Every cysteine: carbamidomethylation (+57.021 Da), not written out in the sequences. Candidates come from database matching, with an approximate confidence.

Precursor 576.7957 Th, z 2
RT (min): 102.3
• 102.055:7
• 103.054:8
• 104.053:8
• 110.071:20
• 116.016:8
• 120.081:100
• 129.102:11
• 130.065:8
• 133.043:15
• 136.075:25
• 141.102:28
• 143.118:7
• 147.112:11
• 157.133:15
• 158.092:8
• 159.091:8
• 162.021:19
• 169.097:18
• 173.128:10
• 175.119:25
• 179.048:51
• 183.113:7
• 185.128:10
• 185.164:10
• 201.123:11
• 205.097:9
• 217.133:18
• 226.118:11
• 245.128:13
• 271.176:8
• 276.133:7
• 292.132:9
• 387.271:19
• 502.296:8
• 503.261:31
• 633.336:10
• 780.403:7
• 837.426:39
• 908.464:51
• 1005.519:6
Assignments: 175.119: y1 +R, 387.271: y3 +VI, 502.296: y4 +D, 633.336: y5 +M, 780.403: y6 +F, 837.426: y7 +G, 908.464: y8 +A, 1005.519: y9 +P, 503.261: y9++, 245.128: b2 +FP, 158.092: y1-NH3, 271.176: y2-NH3, 217.133: a2, 141.102: int(PA-CO), 169.097: int(PA), 205.097: int(GF), 226.118: int(PAG), 276.133: int(AGF), 104.053: immonium M, 120.081: immonium F
Potential peptides:
1. FPAGFMDVIR [very strong]
Molecular formula: C54H81N13O13S
Calculated monoisotopic mass: 1151.5798 Da
Intensity explained: 61%
Backbone bonds with an ion: 8 of 9
Protein: 40S ribosomal protein S4 (bma-rps-4, A0A1P6C990)
Position in protein: 82-91
Observed mass: 1151.577 Da
Stretches of unproven order: V8-I9

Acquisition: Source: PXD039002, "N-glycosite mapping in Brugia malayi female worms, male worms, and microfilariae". The sample analysed here came from Brugia malayi. Sample details: material: microfilariae; time: microfilariae; treatment: PNGase F deglycosylation in 18O water; extract: total tryptic peptides (no enrichment). Proteolysis: trypsin. Instrument = Q Exactive; fragmentation = HCD.